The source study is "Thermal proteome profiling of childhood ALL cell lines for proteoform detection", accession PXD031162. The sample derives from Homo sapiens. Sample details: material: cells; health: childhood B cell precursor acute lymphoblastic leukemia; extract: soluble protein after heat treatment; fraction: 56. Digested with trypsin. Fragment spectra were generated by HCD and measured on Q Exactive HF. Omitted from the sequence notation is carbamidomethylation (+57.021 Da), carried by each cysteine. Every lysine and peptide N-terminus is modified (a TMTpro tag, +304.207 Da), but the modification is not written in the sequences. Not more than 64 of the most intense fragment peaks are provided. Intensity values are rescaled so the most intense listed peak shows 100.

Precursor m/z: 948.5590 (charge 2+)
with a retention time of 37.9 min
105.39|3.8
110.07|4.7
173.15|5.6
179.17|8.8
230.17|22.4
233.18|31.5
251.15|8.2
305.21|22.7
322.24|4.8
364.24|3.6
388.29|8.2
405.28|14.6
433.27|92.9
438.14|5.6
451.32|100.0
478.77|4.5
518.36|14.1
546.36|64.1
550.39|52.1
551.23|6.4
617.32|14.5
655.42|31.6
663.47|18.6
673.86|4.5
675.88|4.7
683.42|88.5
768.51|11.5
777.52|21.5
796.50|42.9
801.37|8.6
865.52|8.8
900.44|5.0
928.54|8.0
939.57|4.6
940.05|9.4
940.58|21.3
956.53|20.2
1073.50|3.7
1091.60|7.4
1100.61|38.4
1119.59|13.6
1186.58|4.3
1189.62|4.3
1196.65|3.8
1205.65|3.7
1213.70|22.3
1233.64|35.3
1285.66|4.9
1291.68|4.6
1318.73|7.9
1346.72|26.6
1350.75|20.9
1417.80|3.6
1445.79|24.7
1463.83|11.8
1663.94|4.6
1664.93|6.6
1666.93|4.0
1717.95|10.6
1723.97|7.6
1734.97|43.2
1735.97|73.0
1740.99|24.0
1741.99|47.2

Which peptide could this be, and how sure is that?
QLHLCYNIVK
Estimated confidence: secure, 99%
Lower-ranked matches: none in contention

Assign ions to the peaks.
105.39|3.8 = n/a
110.07|4.7 = imm. H
173.15|5.6 = n/a
179.17|8.8 = n/a
230.17|22.4 = n/a
233.18|31.5 = n/a
251.15|8.2 = int(LH)
305.21|22.7 = intact tag
322.24|4.8 = n/a
364.24|3.6 = int(LHL)
388.29|8.2 = n/a
405.28|14.6 = a1
433.27|92.9 = b1
438.14|5.6 = int(CYN)
451.32|100.0 = y1
478.77|4.5 = b5(2+)
518.36|14.1 = a2
546.36|64.1 = b2
550.39|52.1 = y2
551.23|6.4 = int(LCYN)
617.32|14.5 = b7(2+)
655.42|31.6 = a3
663.47|18.6 = y3
673.86|4.5 = b8(2+)
675.88|4.7 = y8(2+)
683.42|88.5 = b3
768.51|11.5 = a4
777.52|21.5 = y4
796.50|42.9 = b4
801.37|8.6 = n/a
865.52|8.8 = n/a
900.44|5.0 = n/a
928.54|8.0 = a5
939.57|4.6 = n/a
940.05|9.4 = precursor-17(2+)
940.58|21.3 = y5
956.53|20.2 = b5
1073.50|3.7 = n/a
1091.60|7.4 = a6
1100.61|38.4 = y6
1119.59|13.6 = b6
1186.58|4.3 = n/a
1189.62|4.3 = n/a
1196.65|3.8 = n/a
1205.65|3.7 = a7
1213.70|22.3 = y7
1233.64|35.3 = b7
1285.66|4.9 = n/a
1291.68|4.6 = n/a
1318.73|7.9 = a8
1346.72|26.6 = b8
1350.75|20.9 = y8
1417.80|3.6 = a9
1445.79|24.7 = b9
1463.83|11.8 = y9
1663.94|4.6 = n/a
1664.93|6.6 = n/a
1666.93|4.0 = n/a
1717.95|10.6 = n/a
1723.97|7.6 = n/a
1734.97|43.2 = n/a
1735.97|73.0 = n/a
1740.99|24.0 = n/a
1741.99|47.2 = n/a

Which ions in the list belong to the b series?
b1, b2, b3, b4, b5, b6, b7, b8 and b9.

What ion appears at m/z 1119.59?
The peak at m/z 1119.59 comes from b6, that is, the first 6 residues (QLHLCY), charge 1+.